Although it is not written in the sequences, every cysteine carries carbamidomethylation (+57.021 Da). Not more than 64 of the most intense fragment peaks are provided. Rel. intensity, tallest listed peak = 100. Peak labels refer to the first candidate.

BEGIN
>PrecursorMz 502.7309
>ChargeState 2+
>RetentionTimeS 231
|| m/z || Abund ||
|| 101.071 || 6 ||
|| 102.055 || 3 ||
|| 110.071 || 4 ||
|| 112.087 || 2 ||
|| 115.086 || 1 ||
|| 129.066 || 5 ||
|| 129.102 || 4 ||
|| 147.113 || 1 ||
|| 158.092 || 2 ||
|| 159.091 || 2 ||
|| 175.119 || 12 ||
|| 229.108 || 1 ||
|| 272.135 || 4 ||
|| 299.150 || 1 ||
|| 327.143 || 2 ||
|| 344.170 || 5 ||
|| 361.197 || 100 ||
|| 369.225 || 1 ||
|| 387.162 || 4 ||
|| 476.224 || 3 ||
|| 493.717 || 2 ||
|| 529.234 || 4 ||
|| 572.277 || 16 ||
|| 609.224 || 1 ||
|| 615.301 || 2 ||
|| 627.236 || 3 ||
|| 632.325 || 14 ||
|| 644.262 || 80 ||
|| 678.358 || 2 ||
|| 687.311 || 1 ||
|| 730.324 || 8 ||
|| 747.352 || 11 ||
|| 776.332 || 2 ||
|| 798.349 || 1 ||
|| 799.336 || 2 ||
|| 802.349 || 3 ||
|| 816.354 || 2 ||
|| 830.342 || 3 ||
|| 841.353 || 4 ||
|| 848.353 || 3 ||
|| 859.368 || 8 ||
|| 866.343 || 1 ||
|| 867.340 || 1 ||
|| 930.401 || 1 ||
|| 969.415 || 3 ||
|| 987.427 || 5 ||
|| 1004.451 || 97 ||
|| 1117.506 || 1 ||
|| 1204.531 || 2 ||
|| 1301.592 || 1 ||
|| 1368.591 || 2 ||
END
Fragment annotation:
175.119 → y(1) +R
361.197 → y(2) +W
476.224 → y(3) +D
632.325 → y(4) +R
747.352 → y(5) +D
129.066 → b(2) +GA
529.234 → b(5) +EDR
644.262 → b(6) +D
830.342 → b(7) +W
158.092 → y(1)-NH3
344.170 → y(2)-NH3
615.301 → y(4)-NH3
730.324 → y(5)-NH3
859.368 → y(6)-NH3
930.401 → y(7)-NH3
627.236 → b(6)-NH3
101.071 → a(2)
802.349 → a(7)
1004.451 → p
272.135 → internal-DR
387.162 → internal-DRD
102.055 → immonium E
112.087 → immonium R-NH3
159.091 → immonium W
Candidate: GAEDRDWR - secure
Elemental formula: C41H61N15O15
Mass error: +0.1 ppm
Bond coverage: 6 of 7
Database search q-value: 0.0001
Measured neutral mass: 1003.447 Da
Order not fixed by the main ion series: G1-A2

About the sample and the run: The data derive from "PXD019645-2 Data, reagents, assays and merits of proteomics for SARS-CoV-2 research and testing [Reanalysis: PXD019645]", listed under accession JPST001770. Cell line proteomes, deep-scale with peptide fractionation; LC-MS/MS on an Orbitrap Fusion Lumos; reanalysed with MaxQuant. Protease for the digest: trypsin. The mass spectrometer was Orbitrap Fusion Lumos.